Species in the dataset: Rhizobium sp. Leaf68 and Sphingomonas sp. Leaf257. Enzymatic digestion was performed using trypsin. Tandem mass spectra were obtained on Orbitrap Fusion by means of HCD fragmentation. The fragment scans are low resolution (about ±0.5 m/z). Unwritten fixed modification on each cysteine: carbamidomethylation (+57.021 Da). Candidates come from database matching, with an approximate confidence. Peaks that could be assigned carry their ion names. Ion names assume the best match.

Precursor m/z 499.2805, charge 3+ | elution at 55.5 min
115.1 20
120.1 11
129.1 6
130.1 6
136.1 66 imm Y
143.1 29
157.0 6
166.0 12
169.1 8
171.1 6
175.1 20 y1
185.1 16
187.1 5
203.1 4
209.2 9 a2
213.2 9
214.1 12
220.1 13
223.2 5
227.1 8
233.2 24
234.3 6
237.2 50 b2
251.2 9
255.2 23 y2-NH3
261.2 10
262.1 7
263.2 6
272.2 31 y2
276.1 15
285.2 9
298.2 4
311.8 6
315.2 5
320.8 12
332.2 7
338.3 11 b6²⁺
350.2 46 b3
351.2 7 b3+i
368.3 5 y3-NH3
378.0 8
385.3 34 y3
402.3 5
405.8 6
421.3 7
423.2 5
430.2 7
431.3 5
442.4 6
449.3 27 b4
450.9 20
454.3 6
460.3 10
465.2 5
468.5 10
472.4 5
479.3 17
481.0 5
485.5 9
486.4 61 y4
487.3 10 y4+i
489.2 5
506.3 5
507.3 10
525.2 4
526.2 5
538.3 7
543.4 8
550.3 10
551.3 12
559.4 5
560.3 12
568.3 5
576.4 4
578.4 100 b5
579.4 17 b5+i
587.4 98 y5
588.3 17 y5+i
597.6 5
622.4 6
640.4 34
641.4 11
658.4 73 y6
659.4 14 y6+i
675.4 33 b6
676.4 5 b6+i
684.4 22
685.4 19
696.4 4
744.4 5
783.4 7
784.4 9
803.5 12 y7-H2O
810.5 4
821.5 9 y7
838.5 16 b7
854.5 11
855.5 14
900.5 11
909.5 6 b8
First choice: VHIVEPYATTLPR
Reliability: 0.99
Lower-ranked matches: none close
Modifications: none | Elemental formula: C69H110N18O19 | Precursor error: +0.1 ppm | Intensity explained: 54% | Cleavages seen: 11 of 12 | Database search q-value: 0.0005